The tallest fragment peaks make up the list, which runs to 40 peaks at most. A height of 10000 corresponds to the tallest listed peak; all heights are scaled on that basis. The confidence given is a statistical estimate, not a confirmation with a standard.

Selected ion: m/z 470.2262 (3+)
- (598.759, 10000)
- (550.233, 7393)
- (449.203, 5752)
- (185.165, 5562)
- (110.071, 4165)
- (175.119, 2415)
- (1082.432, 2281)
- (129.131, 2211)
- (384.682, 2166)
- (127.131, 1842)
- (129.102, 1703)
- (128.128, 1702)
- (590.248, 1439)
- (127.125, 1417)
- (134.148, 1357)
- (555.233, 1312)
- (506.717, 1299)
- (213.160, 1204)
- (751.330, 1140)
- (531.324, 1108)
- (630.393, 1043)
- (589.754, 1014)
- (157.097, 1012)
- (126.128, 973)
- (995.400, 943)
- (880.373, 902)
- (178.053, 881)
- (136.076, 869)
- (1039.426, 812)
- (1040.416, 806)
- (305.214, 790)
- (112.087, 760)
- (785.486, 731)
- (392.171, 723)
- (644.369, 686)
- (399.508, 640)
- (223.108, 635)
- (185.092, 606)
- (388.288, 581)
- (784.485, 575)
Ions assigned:
  175.12 y1
  392.17 y3
  555.23 y4
  384.68 y6++
  449.20 y7++
  506.72 y8++
  550.23 y9++
  598.76 y10++
  399.51 y10+++
  213.16 b2
  751.33 y6-NH3
  880.37 y7-NH3
  995.40 y8-NH3
  1082.43 y9-NH3
  589.75 y10-H2O++
  590.25 y10-NH3++
  185.17 a2
  157.10 internal PS-CO
  185.09 internal PS
  112.09 immonium R-NH3
  136.08 immonium Y
Peptide candidates:
* VLPSDEGRYGC[Carbamidomethyl]R (prob. 0.99)
Calculated monoisotopic mass: 1407.6565 Da; Error: +0.2 ppm; Intensity explained: 67%; Bonds covered: 8 of 11; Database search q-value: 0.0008; Protein: Butyrophilin-like protein 9 (Btnl9, Q8BJE2); Species: Mus musculus; Order not shown by the fragments: V1-L2, G7-R8, G10-C11

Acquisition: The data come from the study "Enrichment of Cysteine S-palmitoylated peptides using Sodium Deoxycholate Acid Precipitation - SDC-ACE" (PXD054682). The study's record names Acyrthosiphon pisum and Mus musculus. The study introduces SDC-ACE, an enrichment method for S-palmitoylated peptides based on their co-precipitation with sodium deoxycholate under acidic conditions. It is applied to mouse brain, to six mouse tissues compared by TMTpro labelling, and to brains of diabetic db/db mice versus wild type. Sample conditions: material: tissue membrane protein fraction (pooled TMT mix of six tissues); tmt channels: kidney, heart, brain, liver, brown adipose tissue, white adipose tissue (2 replicates each), tissue mixture; extract: SDC-ACE enriched de-palmitoylated peptides; method: TMTpro labelling, high pH RP fractionation, Orbitrap Exploris 480, HCD; fraction: high pH fraction 03. Digest: trypsin. Fragmentation = HCD.